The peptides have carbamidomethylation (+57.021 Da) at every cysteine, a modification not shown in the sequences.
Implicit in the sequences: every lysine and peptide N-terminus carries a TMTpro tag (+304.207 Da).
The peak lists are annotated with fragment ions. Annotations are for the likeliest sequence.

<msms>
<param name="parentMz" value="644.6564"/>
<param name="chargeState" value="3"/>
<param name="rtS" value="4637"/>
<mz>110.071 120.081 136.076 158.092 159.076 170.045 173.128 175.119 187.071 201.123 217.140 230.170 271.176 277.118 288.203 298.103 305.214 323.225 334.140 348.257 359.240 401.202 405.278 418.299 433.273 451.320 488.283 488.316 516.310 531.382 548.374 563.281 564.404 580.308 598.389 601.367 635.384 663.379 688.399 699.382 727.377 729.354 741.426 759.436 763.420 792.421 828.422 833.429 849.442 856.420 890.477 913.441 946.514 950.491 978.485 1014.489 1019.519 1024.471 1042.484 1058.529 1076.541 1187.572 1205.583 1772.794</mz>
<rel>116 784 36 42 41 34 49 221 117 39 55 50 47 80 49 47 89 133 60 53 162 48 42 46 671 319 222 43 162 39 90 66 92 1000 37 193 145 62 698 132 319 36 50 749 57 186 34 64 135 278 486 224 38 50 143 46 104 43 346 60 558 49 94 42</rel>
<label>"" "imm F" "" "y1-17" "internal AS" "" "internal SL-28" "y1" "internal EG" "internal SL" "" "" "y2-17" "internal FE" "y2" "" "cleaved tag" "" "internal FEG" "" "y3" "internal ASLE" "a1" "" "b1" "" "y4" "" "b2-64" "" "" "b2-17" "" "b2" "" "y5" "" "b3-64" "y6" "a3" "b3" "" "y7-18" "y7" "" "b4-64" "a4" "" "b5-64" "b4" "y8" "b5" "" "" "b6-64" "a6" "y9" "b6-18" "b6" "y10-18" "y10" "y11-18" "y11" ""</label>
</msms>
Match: QM(ox)FEGEMASLEALR, very strong, 99%
PTMs: oxidation on M2
Calculated mass: 1930.9453 Da
Error: +1.1 ppm
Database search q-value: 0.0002
Neutral mass: 1930.947 Da
Order not shown by the fragments: none

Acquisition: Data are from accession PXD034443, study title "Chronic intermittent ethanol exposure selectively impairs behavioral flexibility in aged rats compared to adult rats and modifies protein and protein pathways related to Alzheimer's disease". Sample: Rattus norvegicus. Experimental condition: material: hippocampus; time: aged (70 weeks old at start); tmt mix: ethanol gavage and water gavage rats; fraction: 16. The digestion used trypsin. MS used: Q Exactive HF.